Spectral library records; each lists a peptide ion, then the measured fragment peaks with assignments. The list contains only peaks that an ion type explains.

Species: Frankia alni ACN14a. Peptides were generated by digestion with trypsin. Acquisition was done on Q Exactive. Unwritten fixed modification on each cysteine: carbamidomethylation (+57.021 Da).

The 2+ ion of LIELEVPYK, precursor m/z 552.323
(84.045,4%) = imm. E-H2O
(84.081,7%) = imm. K-NH3
(86.097,100%) = imm. L/I
(102.056,5%) = imm. E
(129.103,16%) = y1-H2O
(136.076,40%) = imm. Y
(147.113,10%) = y1
(197.129,3%) = int(VP)
(199.181,68%) = a2
(215.139,5%) = int(IE-CO)
(225.123,3%) = int(IE-H2O)
(227.175,16%) = b2
(233.129,4%) = int(PY-CO)
(243.133,6%) = int(IE)
(261.124,6%) = int(PY)
(310.177,5%) = y2
(354.165,3%) = int(ELE-H2O)
(356.218,5%) = b3
(372.177,8%) = int(ELE)
(407.229,53%) = y3
(506.298,10%) = y4
(635.343,3%) = y5
(748.427,8%) = y6
(877.467,20%) = y7
(990.558,3%) = y8
ID confidence: 0.99

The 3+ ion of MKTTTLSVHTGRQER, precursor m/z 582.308
(175.119,17%) = y1
(243.116,2%) = b2-NH3
(260.144,9%) = b2
(361.193,1%) = b3
(535.278,6%) = y9 2+
(538.625,6%) = y14 3+
(541.790,4%) = b10-H2O 2+
(576.304,8%) = prec-H2O 3+
(576.631,5%) = prec-NH3 3+
(591.822,9%) = y10 2+
(633.831,1%) = y11-NH3 2+
(642.344,13%) = y11 2+
(683.864,2%) = y12-H2O 2+
(684.358,2%) = y12-NH3 2+
(692.869,35%) = y12 2+
(712.378,5%) = b13-H2O 2+
(721.381,8%) = b13 2+
(729.368,2%) = y6-NH3
(734.385,13%) = y13-H2O 2+
(734.884,18%) = y13-NH3 2+
(743.393,100%) = y13 2+
(798.925,4%) = y14-NH3 2+
(807.438,11%) = y14 2+
(866.424,2%) = y7-NH3
ID confidence: 0.99

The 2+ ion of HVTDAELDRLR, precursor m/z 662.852
(110.072,79%) = imm. H
(112.087,3%) = imm. R-NH3
(157.109,7%) = y1-H2O
(158.093,4%) = y1-NH3
(175.119,42%) = y1
(209.140,100%) = a2
(237.135,100%) = b2
(288.117,3%) = int(TDA)
(288.202,13%) = y2
(338.181,6%) = b3
(436.751,31%) = y7 2+
(444.305,40%) = y3
(453.209,30%) = b4
(524.248,8%) = b5
(544.790,15%) = y9 2+
(594.326,16%) = y10 2+
(653.292,10%) = b6
(653.849,43%) = prec-H2O 2+
(654.342,61%) = prec-NH3 2+
(854.485,12%) = y7-H2O
(855.475,10%) = y7-NH3
(872.497,23%) = y7
(881.400,19%) = b8
(970.488,3%) = y8-NH3
(1037.503,7%) = b9
(1070.555,21%) = y9-H2O
(1071.546,33%) = y9-NH3
(1088.572,26%) = y9
(1170.610,8%) = y10-NH3
ID confidence: 0.99

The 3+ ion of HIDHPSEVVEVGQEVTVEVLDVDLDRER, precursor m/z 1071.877
(223.155,36%) = a2
(230.635,8%) = y3 2+
(235.119,6%) = int(HP)
(251.150,31%) = b2
(253.093,13%) = int(DH)
(344.690,23%) = y5 2+
(348.166,21%) = b3-H2O
(366.177,33%) = b3
(451.738,44%) = y7 2+
(460.262,20%) = y3
(475.241,17%) = a4
(503.236,36%) = b4
(615.330,5%) = y10 2+
(670.365,5%) = y5-H2O
(688.375,15%) = y5
(778.869,6%) = b14 2+
(816.363,5%) = b7
(869.924,5%) = b16-H2O 2+
(884.458,5%) = y7-H2O
(902.468,18%) = y7
(915.433,7%) = b8
(950.156,5%) = y25 3+
(986.511,9%) = y17 2+
(988.493,8%) = y26 3+
(992.984,4%) = b18 2+
(1000.477,5%) = y8-NH3
(1014.505,6%) = b9
(1026.190,6%) = y27 3+
(1036.037,10%) = y18 2+
(1065.872,10%) = prec-H2O 3+
(1066.203,23%) = prec-NH3 3+
(1100.560,7%) = y19 2+
(1143.553,14%) = b10
(1150.101,10%) = y20 2+
(1199.633,10%) = y21 2+
(1242.612,8%) = b11
(1264.146,6%) = y22 2+
(1307.659,14%) = y23 2+
(1347.192,5%) = y24-H2O 2+
(1356.191,100%) = y24 2+
(1424.720,31%) = y25 2+
(1473.726,6%) = y26-NH3 2+
(1482.235,27%) = y26 2+
(2312.142,7%) = b21
ID confidence: 0.99